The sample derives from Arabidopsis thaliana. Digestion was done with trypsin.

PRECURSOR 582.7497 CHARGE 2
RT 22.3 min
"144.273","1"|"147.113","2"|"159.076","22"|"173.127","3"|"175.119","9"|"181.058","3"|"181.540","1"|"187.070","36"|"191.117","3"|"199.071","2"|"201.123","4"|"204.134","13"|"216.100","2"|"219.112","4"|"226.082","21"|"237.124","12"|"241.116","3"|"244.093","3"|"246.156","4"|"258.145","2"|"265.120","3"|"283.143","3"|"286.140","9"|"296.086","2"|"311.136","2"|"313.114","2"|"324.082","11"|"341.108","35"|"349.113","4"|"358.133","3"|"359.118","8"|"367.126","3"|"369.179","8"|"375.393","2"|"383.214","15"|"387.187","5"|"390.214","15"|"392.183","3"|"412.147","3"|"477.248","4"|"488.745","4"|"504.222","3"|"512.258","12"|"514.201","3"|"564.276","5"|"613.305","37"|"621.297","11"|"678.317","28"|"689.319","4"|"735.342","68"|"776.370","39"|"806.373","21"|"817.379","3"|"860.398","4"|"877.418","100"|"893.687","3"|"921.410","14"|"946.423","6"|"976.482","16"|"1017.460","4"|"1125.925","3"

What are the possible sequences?
* ENDAGGGSSWGK (99%)

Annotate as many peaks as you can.
147.113 (y1), 204.134 (y2), 216.100 (a2), 226.082 (b2-H2O), 244.093 (b2), 341.108 (b3-H2O), 358.133 (internal NDAG), 359.118 (b3), 390.214 (y3), 412.147 (b4-H2O), 477.248 (y4), 564.276 (y5), 621.297 (y6), 678.317 (y7), 735.342 (y8), 806.373 (y9), 921.410 (y10)
Likely co-fragmented peptide: DAVTYTEHAR, 2+, precursor 581.78. Ions: 175.119 (y1), 187.070 (b2), 246.156 (y2), 286.140 (b3), 383.214 (y3), 387.187 (b4), 512.258 (y4), 613.305 (y5), 776.370 (y6), 877.418 (y7), 976.482 (y8)